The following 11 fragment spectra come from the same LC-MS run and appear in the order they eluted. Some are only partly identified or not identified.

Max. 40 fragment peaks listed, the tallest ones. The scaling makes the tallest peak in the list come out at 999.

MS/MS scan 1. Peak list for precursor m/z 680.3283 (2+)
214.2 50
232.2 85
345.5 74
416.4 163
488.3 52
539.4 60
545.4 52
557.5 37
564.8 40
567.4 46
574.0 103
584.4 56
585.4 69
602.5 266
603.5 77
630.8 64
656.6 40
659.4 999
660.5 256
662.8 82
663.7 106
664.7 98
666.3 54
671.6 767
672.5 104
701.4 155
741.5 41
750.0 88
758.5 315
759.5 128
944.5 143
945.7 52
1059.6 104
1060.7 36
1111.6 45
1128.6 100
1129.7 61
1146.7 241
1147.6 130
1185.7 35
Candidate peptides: {"VNSDE(cam)VGGEALGR": 0.60, "VNSD(cam)EVGGEALGR": 0.15}
Localization is not certain.
Peaks accounted for for the leading candidate: 659.4 -> y7; 671.6 -> prec-H2O(2+); 758.5 -> y8; 602.5 -> y6 or b5; 660.5 -> y7 iso1; 1146.7 -> y11; 416.4 -> y4 or b4; 701.4 -> b6; 944.5 -> b9 or y9; 1147.6 -> y11 iso1; 759.5 -> y8 iso1; 1059.6 -> y10; 574.0 -> y11(2+); 1128.6 -> b11; 232.2 -> y2; 345.5 -> y3; 585.4 -> b5-NH3; 545.4 -> y5; 1111.6 -> b11-NH3; 1060.7 -> y10 iso1; 1185.7 -> b12

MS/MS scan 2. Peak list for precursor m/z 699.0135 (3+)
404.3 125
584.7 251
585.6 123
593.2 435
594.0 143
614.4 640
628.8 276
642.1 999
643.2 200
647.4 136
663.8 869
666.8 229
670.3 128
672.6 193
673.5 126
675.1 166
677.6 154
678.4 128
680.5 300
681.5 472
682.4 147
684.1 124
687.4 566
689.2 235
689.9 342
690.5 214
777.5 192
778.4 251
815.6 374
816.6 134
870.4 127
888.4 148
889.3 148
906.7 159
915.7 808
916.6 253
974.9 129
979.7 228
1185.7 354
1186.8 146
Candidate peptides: {"HQTVLDNTE(cam)GKNPAEWAK": 0.10, "HQTVLD(cam)NTEGKNPAEWAK": 0.10, "HQTVLDNTEGKNPAE(cam)WAK": 0.10}
Localization is not certain.
Peaks accounted for for the leading candidate: 915.7 -> y16(2+); 815.6 -> y14(2+) or y7; 979.7 -> y17(2+); 906.7 -> y16-H2O(2+); 974.9 -> b17(2+); 404.3 -> y3

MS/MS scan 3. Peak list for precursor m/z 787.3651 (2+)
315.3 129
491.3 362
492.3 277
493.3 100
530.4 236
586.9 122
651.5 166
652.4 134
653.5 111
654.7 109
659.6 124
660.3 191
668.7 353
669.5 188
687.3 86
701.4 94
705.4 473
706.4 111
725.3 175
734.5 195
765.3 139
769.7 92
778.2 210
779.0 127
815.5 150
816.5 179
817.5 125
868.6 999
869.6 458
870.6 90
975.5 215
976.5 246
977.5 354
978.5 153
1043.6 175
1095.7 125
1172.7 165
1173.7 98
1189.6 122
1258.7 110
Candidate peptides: {"MADC(cam)GGLPQISQPAK at M+1": 0.30}
Peaks accounted for: 868.6 -> y8; 705.4 -> b7; 869.6 -> y8 iso1; 491.3 -> y9(2+); 530.4 -> y5; 778.2 -> prec-H2O(2+); 1043.6 -> b10; 315.3 -> y3; 1095.7 -> y11; 706.4 -> b7 iso1; 1258.7 -> b12; 687.3 -> b7-H2O

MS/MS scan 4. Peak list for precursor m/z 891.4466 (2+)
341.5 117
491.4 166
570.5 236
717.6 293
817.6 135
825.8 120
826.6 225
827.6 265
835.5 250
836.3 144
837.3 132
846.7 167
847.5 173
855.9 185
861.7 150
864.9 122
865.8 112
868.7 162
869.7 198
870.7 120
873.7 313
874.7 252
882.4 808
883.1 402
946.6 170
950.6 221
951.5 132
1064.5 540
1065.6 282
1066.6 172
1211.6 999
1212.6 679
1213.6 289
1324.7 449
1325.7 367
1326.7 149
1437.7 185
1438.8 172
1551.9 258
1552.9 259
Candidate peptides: {"TKNLLFNDNTEC(cam)LAK at M+1": 0.98}
Cleavages seen: 8 of 14; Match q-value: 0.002; Protein match: Lactotransferrin (Ltf, P08071)
Peaks accounted for: 1211.6 -> y10; 882.4 -> prec-H2O(2+); 1212.6 -> y10 iso1; 1064.5 -> y9; 1324.7 -> y11; 1325.7 -> y11 iso1; 717.6 -> b6; 1065.6 -> y9 iso1; 1552.9 -> y13 iso1; 1551.9 -> y13; 835.5 -> y7; 570.5 -> b5; 950.6 -> y8; 1437.7 -> y12; 1438.8 -> y12 iso1; 946.6 -> b8; 491.4 -> y4; 951.5 -> y8 iso1

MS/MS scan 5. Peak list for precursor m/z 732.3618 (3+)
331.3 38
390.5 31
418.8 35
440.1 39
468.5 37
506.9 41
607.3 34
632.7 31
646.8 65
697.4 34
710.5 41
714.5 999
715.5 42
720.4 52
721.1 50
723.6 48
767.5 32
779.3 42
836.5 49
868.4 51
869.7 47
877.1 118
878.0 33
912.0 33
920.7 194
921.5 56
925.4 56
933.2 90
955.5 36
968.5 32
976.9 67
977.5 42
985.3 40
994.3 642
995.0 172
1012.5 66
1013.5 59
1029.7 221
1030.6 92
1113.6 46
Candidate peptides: {"HAFSPVASVESASGETLH(cam)SPK": 0.25, "HAFSPVASVESASGE(cam)TLHSPK": 0.25, "HAFSPVASVE(cam)SASGETLHSPK": 0.20}
Localization is not certain.
Peaks accounted for for the leading candidate: 994.3 -> y19(2+); 1029.7 -> y20(2+); 920.7 -> y18(2+); 877.1 -> y17(2+); 933.2 -> b18(2+); 1012.5 -> y9; 925.4 -> y8; 710.5 -> b7; 331.3 -> y3

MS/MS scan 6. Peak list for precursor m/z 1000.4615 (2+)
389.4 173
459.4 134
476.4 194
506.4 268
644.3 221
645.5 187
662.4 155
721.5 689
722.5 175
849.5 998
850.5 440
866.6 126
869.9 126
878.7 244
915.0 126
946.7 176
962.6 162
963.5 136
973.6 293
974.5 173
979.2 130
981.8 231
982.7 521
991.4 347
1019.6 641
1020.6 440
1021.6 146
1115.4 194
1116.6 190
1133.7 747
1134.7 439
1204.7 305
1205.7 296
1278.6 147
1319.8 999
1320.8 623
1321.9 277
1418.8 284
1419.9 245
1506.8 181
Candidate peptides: {"ENYSSVDAN(deam)GIQSQMLSR": 0.65, "ENYSSVDANGIQSQMLSR at M+1": 0.20}
Deamidation and a 13C precursor both add about 1 Da.
Protein match: Cochlin (Coch, Q62507)
Peaks accounted for for the leading candidate: 849.5 -> y7; 1133.7 -> b11-H2O; 721.5 -> y6; 1019.6 -> y9; 850.5 -> y7 iso1; 1020.6 -> y9 iso1; 1134.7 -> y10; 991.4 -> prec-H2O(2+); 1205.7 -> y11; 506.4 -> y4; 476.4 -> b4-H2O; 1506.8 -> y14; 722.5 -> y6 iso1; 389.4 -> b3-H2O; 962.6 -> y8; 662.4 -> b6-H2O; 866.6 -> b8

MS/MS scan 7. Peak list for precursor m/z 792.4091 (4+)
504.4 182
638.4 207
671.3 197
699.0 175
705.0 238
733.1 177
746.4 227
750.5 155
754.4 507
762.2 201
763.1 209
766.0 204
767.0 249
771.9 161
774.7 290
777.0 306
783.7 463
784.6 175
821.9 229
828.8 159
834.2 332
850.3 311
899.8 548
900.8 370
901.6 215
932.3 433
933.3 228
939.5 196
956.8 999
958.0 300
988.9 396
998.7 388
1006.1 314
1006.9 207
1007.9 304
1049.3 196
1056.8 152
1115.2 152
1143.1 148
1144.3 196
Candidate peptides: {"NVFGPIRDSPNKNFLVIVTDGQSYDDVR at M+1": 0.70, "NVFGPIRDSPNKN(deam)FLVIVTDGQSYDDVR": 0.05, "NVFGPIRDSPN(deam)KNFLVIVTDGQSYDDVR": 0.05}
Deamidation and a 13C precursor both add about 1 Da.
Peaks accounted for for the leading candidate: 956.8 -> b17(2+); 899.8 -> b16(2+); 754.4 -> y6; 834.2 -> b23(3+); 1006.1 -> b18(2+); 850.3 -> b15(2+); 705.0 -> b19(3+); 762.2 -> b21(3+); 671.3 -> b18(3+); 939.5 -> y8; 504.4 -> y4; 1056.8 -> b19(2+); 1143.1 -> b21(2+)

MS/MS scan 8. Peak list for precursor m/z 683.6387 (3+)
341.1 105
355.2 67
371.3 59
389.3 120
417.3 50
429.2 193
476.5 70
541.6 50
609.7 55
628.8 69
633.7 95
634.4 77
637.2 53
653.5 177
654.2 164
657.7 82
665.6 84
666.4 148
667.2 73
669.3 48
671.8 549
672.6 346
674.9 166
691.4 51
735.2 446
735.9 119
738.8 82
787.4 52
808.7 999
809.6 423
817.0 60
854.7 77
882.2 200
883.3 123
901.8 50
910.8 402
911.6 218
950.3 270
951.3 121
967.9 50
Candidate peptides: {"NN(deam)GFFSYHMPNWFGTTK": 0.80, "NNGFFSYHMPN(deam)WFGTTK": 0.10}
Localization is not certain.
Protein match: Cochlin (Coch, Q62507)
Peaks accounted for for the leading candidate: 808.7 -> y13(2+); 735.2 -> y12(2+); 910.8 -> y15(2+); 950.3 -> y8 or b8-H2O; 882.2 -> y14(2+); 389.3 -> y4-NH3; 609.7 -> y10(2+); 691.4 -> y11(2+); 417.3 -> b4-NH3; 967.9 -> y16(2+)

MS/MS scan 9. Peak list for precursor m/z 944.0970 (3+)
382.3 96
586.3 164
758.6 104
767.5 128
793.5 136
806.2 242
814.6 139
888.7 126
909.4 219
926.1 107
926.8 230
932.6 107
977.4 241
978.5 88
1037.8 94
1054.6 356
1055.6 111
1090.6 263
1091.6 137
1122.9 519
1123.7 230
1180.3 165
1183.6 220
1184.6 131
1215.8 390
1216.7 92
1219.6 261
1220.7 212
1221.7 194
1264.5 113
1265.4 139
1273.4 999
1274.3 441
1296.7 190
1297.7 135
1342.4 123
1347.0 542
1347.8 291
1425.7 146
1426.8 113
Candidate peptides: {"HFDADGN(deam)GYIEGKELENFFQELEK": 0.85, "HFDADGNGYIEGKELEN(deam)FFQELEK": 0.05}
Localization is not certain.
Cleavages seen: 10 of 23; Protein match: Calretinin (Calb2, Q08331)
Peaks accounted for for the leading candidate: 1273.4 -> y22(2+); 1347.0 -> y23(2+); 1122.9 -> y19(2+); 1215.8 -> y21(2+); 1054.6 -> y8; 806.2 -> y13(2+); 1183.6 -> y9; 1296.7 -> y10; 586.3 -> b5; 1425.7 -> y11; 793.5 -> y6; 1297.7 -> y10 iso1; 1184.6 -> y9 iso1; 1426.8 -> y11 iso1; 1055.6 -> y8 iso1; 382.3 -> b3-H2O

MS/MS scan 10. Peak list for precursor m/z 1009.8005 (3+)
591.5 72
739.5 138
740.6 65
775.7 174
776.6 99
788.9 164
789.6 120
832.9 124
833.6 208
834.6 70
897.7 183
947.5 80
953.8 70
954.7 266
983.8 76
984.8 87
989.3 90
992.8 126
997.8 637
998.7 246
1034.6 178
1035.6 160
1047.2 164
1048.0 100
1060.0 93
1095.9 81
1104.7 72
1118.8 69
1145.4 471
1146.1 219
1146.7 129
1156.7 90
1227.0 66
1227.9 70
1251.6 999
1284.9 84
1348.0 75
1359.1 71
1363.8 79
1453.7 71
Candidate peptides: {"SFVQNYPVVSIEDPFDQDD(cam)WGAWQK": 0.25, "SFVQNYPVVSIEDPFDQD(cam)DWGAWQK": 0.05}
Localization is not certain.
Peaks accounted for for the leading candidate: 997.8 -> y16(2+); 1145.4 -> y19(2+); 897.7 -> y14(2+); 1034.6 -> b9; 775.7 -> y12(2+) or y6; 1047.2 -> y17(2+); 788.9 -> b14(2+); 739.5 -> b6; 832.9 -> y13(2+); 947.5 -> y7; 1363.8 -> b12; 983.8 -> b17(2+); 1348.0 -> y22(2+); 1104.7 -> b10-NH3; 953.8 -> y15(2+); 1227.0 -> y20(2+); 740.6 -> b6 iso1

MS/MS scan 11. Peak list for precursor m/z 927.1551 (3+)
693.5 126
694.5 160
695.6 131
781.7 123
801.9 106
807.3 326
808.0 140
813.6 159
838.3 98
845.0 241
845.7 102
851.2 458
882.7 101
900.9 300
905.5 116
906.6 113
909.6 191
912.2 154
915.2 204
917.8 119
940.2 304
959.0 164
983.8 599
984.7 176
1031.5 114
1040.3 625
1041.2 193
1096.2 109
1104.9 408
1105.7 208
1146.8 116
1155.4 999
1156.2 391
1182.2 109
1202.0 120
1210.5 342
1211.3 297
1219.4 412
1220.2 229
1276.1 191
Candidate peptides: {"DLLQTELSGFLDVQ(deam)KDADAVDKVMK": 0.45, "DLLQTELSGFLDVQKDADAVDKVMK at M+1": 0.40}
Deamidation and a 13C precursor both add about 1 Da.
Protein match: Protein S100-A1 (S100a1, P56565)
Peaks accounted for for the leading candidate: 851.2 -> y23(3+); 1104.9 -> b10; 845.0 -> b15(2+); 1105.7 -> b10 iso1; 694.5 -> y19(3+); 813.6 -> b7; 912.2 -> y16(2+); 905.5 -> y8; 1031.5 -> b19(2+); 882.7 -> b8-H2O

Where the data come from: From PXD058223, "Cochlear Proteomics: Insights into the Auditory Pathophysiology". The sample comes from Mus musculus. The sample: strain: BALB/c; material: cochlea. The proteins were cleaved with trypsin. Data were collected with CID fragmentation on LTQ Orbitrap Velos. Expect fragment mass errors of up to 0.5 m/z.